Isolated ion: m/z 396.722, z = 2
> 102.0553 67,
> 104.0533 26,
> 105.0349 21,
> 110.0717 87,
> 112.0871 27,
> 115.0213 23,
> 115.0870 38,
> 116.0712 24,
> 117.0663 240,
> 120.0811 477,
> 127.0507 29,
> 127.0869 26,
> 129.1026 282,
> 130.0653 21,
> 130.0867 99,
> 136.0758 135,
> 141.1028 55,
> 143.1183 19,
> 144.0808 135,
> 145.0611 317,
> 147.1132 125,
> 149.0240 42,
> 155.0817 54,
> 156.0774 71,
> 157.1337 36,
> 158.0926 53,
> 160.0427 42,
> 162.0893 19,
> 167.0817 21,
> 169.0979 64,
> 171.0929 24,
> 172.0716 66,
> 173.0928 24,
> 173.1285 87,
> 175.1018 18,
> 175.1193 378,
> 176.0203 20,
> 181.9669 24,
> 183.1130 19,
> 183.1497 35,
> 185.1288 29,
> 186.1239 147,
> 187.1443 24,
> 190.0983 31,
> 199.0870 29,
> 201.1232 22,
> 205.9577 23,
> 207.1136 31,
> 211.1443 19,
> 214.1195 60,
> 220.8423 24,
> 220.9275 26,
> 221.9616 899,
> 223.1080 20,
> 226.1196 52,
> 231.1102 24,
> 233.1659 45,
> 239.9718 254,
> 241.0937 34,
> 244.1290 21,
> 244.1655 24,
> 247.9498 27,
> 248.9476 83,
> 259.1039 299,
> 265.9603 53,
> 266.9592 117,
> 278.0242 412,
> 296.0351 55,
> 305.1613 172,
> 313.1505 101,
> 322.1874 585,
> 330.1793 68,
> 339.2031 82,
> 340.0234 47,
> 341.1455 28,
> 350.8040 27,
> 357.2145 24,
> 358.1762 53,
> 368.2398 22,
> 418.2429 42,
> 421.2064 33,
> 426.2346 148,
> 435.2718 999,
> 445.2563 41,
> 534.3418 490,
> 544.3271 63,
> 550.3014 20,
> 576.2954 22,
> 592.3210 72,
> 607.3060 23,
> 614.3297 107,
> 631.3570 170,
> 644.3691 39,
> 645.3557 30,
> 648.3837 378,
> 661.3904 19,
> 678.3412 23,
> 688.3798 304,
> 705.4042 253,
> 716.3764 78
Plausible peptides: {"SGNVIFR": "99%"}
PTMs: none; Chemical formula: C35H57N11O10; Monoisotopic mass: 791.4290 Da; Observed mass: 791.429 Da; Residues whose order the peaks leave open: none
Fragment matches:
112.0871  immonium R-NH3
117.0663  a2
120.0811  immonium F
127.0507  b2-H2O
145.0611  b2
158.0926  y1-NH3
172.0716  internal-GN
175.1193  y1
186.1239  internal-NV-CO
214.1195  internal-NV
231.1102  a3
241.0937  b3-H2O
259.1039  b3
305.1613  y2-NH3
322.1874  y2
330.1793  a4
341.1455  b4-NH3
358.1762  b4
418.2429  y3-NH3
435.2718  y3
534.3418  y4
631.3570  y5-NH3
648.3837  y5
688.3798  y6-NH3
705.4042  y6

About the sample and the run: Taxon: Mus musculus. Digestion of the proteins employed trypsin. Fragment m/z values are singly charged equivalents where a charge could be assigned, and as recorded otherwise.